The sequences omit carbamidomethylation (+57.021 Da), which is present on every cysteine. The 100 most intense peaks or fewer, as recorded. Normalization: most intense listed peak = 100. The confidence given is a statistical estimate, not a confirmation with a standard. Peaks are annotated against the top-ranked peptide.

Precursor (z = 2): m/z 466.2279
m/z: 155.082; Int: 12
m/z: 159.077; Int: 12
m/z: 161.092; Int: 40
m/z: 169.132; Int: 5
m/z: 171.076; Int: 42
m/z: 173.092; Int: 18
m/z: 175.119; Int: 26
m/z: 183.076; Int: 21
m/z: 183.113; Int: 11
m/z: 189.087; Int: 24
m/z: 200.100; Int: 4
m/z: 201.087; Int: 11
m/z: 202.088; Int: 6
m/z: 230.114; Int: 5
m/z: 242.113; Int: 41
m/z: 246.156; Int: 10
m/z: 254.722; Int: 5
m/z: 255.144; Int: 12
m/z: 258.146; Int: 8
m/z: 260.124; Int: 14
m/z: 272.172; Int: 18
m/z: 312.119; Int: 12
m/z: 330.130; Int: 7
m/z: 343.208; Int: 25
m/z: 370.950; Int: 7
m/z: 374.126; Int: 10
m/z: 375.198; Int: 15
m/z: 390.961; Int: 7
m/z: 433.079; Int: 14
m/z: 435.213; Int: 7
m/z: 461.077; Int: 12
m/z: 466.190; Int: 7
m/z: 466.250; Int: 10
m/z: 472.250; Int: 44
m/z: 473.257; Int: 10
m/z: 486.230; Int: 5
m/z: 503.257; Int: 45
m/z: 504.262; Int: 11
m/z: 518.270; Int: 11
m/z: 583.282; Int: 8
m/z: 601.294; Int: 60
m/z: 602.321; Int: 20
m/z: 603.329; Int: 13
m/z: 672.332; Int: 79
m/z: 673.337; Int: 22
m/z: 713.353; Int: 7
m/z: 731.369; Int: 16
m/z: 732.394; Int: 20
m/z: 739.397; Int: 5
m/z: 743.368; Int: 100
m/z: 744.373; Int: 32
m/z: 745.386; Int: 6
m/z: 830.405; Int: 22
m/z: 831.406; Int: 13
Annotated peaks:
175.119,y1
272.172,y2
343.208,y3
472.250,y4
601.294,y5
672.332,y6
743.368,y7
830.405,y8
189.087,b2
260.124,b3
255.144,y2-NH3
583.282,y5-H2O
171.076,b2-H2O
242.113,b3-H2O
161.092,a2
159.077,internal SA
173.092,internal AE-CO
183.076,internal AE-H2O
201.087,internal AE
230.114,internal SAA
312.119,internal AEE-H2O
330.130,internal AEE
473.257,y4 iso1
673.337,y6 iso1
744.373,y7 iso1
831.406,y8 iso1
Interpretation: TSAAEEAPR (prob. 0.99)
Modified residues: none | Elemental formula: C37H62N12O16 | Monoisotopic mass: 930.4407 Da | Precursor mass error: +0.6 ppm | Intensity explained: 70% | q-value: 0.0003 | Observed mass: 930.441 Da | Order not shown by the fragments: none

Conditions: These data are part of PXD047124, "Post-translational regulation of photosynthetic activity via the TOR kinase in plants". The sample material stems from Nicotiana benthamiana. Sample details: material: leaf; treatment: biotin labelling; time: 2 h; extract: streptavidin enrichment of biotinylated proteins. Proteolytic enzyme: trypsin. How were the spectra acquired? On Q Exactive, using HCD.